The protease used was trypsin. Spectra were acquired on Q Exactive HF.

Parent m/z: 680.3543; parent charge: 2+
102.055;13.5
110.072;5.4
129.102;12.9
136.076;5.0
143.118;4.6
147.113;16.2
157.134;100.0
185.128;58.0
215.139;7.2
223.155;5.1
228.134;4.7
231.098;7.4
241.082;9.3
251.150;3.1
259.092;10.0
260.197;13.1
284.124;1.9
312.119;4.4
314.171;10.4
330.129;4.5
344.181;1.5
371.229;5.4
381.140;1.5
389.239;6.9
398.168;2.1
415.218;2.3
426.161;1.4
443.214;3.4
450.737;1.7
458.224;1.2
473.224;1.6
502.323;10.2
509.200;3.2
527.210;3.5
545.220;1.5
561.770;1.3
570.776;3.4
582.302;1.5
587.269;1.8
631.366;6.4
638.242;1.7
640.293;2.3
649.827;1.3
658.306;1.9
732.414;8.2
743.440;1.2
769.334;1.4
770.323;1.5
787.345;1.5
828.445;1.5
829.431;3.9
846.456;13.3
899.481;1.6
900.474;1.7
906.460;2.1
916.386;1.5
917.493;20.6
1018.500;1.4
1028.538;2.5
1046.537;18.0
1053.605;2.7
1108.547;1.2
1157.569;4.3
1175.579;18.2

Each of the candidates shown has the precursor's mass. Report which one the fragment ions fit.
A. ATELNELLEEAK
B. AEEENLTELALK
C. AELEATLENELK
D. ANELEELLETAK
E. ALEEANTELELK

E = ALEEANTELELK.

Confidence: high, 99%
Assignments:
102.055  E immonium
129.102  y_1-H2O+
147.113  y_1+
157.134  a_2+
185.128  b_2+
231.098  internal TE
241.082  internal EE-H2O
259.092  internal EE
260.197  y_2+
312.119  internal EEA-H2O
314.171  b_3+
330.129  internal EEA
344.181  internal TEL
371.229  y_3-H2O+
389.239  y_3+
415.218  y_7-NH3++
443.214  b_4+
450.737  y_8-NH3++
458.224  internal NTEL
473.224  internal TELE
502.323  y_4+
631.366  y_5+
732.414  y_6+
828.445  y_7-H2O+
829.431  y_7-NH3+
846.456  y_7+
899.481  y_8-H2O+
900.474  y_8-NH3+
917.493  y_8+
1046.537  y_9+
1157.569  y_10-H2O+
1175.579  y_10+